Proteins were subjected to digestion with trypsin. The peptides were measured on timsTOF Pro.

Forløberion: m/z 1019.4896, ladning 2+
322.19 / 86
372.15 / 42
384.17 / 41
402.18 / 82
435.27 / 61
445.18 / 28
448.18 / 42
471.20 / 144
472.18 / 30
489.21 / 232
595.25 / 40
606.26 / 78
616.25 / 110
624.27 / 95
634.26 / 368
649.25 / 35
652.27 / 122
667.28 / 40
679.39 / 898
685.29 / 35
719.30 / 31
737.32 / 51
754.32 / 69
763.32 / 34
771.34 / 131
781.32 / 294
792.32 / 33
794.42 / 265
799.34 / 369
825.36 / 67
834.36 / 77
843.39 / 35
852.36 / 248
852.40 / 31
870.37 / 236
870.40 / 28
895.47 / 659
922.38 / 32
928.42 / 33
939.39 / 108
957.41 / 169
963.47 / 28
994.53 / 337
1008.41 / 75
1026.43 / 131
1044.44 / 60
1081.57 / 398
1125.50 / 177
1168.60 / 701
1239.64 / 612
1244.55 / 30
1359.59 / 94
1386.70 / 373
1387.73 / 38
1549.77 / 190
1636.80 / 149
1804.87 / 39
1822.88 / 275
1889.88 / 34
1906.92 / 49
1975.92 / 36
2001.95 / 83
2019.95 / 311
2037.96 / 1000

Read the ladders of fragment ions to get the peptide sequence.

The precursor ion at m/z 1019.4896 carries charge 2+, so its neutral mass is 2036.965 Da.

We read the y series from the C-terminus, starting from water plus a proton (19.018):
y2 322.19: +303.17 = possibly F + R (order not shown)
y3 435.27: +113.08 = L/I
y5 679.39: +244.12 = possibly F + P, or L/I + M (order not shown)
y6 794.42: +115.03 = D
y7 895.47: +101.05 = T
y8 994.53: +99.06 = V
y9 1081.57: +87.04 = S
y10 1168.60: +87.03 = S
y11 1239.64: +71.04 = A
y12 1386.70: +147.06 = F
y13 1549.77: +163.07 = Y
y14 1636.80: +87.03 = S
y15 1822.88: +186.08 = W
What remains between the final y ion and the whole peptide (MH+)? 215.09 = possibly N + T, or Q + S (order not shown)

The b series is read from the N-terminus and starts from a proton (1.007):
b(n) 402.18: +401.17 = an open gap
b(n) 489.21: +87.03 = S
b(n) 652.27: +163.06 = Y
b(n) 799.34: +147.07 = F
b(n) 870.37: +71.03 = A
b(n) 957.41: +87.04 = S
b(n) 1044.44: +87.03 = S
b(n) 1244.55: +200.11 = possibly L/I + S, or T + V (order not shown)
b(n) 1359.59: +115.04 = D

Sequence with mass gaps: [gap 215.09]WSYFASSVTD[gap 244.12]L[gap 303.17]. Leu and Ile weigh the same, so both are written L.

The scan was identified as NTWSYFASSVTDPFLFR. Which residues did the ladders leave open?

215.09: NT, 215.091 by calculation
244.12: PF, 244.121 by calculation
303.17: FR, 303.170 by calculation
The peptide's calculated mass is 2036.963 Da.

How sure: 0.99
Fragment matches: {"322.19": "y2", "384.17": "b3-H2O", "402.18": "b3", "435.27": "y3", "471.20": "b4-H2O", "472.18": "b4-NH3", "489.21": "b4", "624.27": "a5", "634.26": "b5-H2O", "652.27": "b5", "679.39": "y5", "771.34": "a6", "781.32": "b6-H2O", "794.42": "y6", "799.34": "b6", "852.36": "b7-H2O", "870.37": "b7", "895.47": "y7", "939.39": "b8-H2O", "957.41": "b8", "994.53": "y8", "1026.43": "b9-H2O", "1044.44": "b9", "1081.57": "y9", "1125.50": "b10-H2O", "1168.60": "y10", "1239.64": "y11", "1244.55": "b11", "1359.59": "b12", "1386.70": "y12", "1549.77": "y13", "1636.80": "y14", "1804.87": "y15-H2O", "1822.88": "y15", "2037.96": "prec"}